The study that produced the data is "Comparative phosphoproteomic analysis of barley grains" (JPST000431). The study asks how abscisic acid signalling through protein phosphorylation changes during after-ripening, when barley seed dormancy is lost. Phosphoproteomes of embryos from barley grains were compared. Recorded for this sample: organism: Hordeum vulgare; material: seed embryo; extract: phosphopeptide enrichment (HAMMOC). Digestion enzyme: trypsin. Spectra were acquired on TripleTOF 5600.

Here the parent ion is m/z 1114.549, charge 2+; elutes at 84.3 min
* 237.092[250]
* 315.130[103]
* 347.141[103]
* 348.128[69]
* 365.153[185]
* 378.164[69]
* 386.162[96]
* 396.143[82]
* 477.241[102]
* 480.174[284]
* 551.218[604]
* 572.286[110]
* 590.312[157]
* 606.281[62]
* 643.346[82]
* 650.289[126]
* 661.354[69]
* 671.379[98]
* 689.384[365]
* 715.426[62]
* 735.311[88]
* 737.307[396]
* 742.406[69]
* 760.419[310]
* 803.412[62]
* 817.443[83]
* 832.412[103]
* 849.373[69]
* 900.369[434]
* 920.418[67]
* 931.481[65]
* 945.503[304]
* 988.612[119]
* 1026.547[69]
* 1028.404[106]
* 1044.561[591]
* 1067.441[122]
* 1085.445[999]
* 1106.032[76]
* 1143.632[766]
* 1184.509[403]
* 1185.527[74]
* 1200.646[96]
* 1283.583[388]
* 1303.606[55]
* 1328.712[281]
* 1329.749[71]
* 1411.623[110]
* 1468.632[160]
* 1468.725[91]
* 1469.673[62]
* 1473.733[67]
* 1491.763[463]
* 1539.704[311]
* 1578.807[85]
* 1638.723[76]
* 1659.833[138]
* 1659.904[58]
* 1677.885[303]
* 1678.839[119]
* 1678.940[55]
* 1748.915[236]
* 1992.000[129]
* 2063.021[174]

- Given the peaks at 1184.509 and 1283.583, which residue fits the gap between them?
  With a residue mass of 99.068, valine (V) matches the gap of 99.074.

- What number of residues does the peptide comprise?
  Peptide length = 21 residues.

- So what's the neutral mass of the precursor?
  Using (m/z − 1.00728) × 2, the mass is 2227.083 Da.

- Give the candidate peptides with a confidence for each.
  1. IVTEFVAGQVVGQYSVADQAM(+15.99) - very high, 99%

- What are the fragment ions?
  237.09	y(2)
365.15	y(3)
480.17	y(4)
551.22	y(5)
650.29	y(6)
737.31	y(7)
900.37	y(8)
1085.45	y(10)
1184.51	y(11)
1283.58	y(12)
1411.62	y(13)
1539.70	y(15)
590.31	b(5)
689.38	b(6)
760.42	b(7)
817.44	b(8)
945.50	b(9)
1044.56	b(10)
1143.63	b(11)
1200.65	b(12)
1328.71	b(13)
1491.76	b(14)
1578.81	b(15)
1677.89	b(16)
1748.92	b(17)
1992.00	b(19)
2063.02	b(20)
348.13	y(3)-NH3
1067.44	y(10)-H2O
671.38	b(6)-H2O
742.41	b(7)-H2O
1026.55	b(10)-H2O
1659.83	b(16)-H2O
1106.03	parent-NH3 2+
315.13	int. ADQ
378.16	int. TEF
386.16	int. ADQA

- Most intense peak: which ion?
  The identity of the m/z 1085.445 peak is y(10): the last 10 residues (GQYSVADQAM), charge 1+.

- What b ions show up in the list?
  b5, b6, b7, b8, b9, b10, b11, b12, b13, b14, b15, b16, b17, b19 and b20.

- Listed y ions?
  y2, y3, y4, y5, y6, y7, y8, y10, y11, y12, y13 and y15.

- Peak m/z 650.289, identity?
  The ion y(6) accounts for m/z 650.289: the last 6 residues (VADQAM), charge 1+.